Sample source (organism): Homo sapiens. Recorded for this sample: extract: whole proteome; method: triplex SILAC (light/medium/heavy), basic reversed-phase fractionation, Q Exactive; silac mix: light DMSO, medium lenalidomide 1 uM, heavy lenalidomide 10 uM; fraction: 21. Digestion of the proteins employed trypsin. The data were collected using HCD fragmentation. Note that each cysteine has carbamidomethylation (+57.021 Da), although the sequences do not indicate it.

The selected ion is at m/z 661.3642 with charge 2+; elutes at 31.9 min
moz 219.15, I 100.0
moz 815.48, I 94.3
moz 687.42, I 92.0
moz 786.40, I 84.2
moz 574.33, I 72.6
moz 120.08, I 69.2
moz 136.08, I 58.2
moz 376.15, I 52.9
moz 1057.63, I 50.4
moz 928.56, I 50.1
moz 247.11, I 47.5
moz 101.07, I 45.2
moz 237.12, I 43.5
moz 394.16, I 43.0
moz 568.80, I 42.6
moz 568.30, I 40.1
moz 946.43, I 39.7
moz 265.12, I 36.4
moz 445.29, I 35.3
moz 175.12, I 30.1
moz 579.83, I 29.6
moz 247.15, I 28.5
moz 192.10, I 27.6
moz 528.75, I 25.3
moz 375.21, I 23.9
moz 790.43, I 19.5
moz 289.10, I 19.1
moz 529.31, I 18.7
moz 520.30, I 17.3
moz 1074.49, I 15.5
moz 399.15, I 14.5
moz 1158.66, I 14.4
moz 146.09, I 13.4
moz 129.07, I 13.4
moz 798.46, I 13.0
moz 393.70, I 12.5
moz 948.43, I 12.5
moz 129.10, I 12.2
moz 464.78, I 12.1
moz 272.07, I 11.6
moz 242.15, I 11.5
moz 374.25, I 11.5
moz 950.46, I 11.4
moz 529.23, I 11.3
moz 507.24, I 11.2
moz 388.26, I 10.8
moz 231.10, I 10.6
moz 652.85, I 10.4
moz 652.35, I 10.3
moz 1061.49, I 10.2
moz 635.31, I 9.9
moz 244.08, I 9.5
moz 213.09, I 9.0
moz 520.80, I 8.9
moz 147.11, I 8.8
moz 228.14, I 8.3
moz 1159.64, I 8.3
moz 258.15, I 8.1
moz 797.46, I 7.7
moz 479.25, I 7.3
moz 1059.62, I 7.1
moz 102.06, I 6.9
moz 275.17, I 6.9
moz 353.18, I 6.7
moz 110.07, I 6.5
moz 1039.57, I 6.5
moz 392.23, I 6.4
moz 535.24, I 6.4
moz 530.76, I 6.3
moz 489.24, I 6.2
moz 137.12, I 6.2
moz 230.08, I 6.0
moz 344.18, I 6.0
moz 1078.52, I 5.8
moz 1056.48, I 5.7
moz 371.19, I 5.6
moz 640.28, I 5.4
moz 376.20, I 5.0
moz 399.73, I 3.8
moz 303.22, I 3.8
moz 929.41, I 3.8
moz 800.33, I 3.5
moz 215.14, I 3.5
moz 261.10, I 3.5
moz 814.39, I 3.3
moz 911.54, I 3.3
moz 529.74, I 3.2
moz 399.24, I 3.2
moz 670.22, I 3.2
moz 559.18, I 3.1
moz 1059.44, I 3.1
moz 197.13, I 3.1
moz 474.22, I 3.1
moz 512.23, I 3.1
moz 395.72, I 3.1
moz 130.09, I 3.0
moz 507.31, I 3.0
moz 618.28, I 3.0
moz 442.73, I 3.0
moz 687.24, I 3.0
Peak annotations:
imm. Q	101.07
imm. E	102.06
imm. Y	136.08
y1	175.12
internal TE-H2O	213.09
internal TE	231.10
a2	237.12
internal LQ	242.15
b2-H2O	247.11
b2	265.12
y2	303.22
internal TEL	344.18
internal ELQ-H2O	353.18
internal ELQ	371.19
y3	374.25
b3-H2O	376.15
b3	394.16
y7-H2O++	399.24
y7-NH3++	399.73
y4	445.29
y8++	464.78
b4-H2O	489.24
y9-H2O++	520.30
y9-NH3++	520.80
y5	574.33
y10++	579.83
b5-NH3	618.28
b5	635.31
parent-NH3++	652.85
y6	687.42
y7-H2O	797.46
y7-NH3	798.46
y7	815.48
y8-NH3	911.54
y8	928.56
y10	1158.66
Plausible peptides: {"YTELQLEAAKR": "99%"}
Mods: none | Monoisotopic mass: 1320.7038 Da | Organism: Homo sapiens | Order not shown by the fragments: none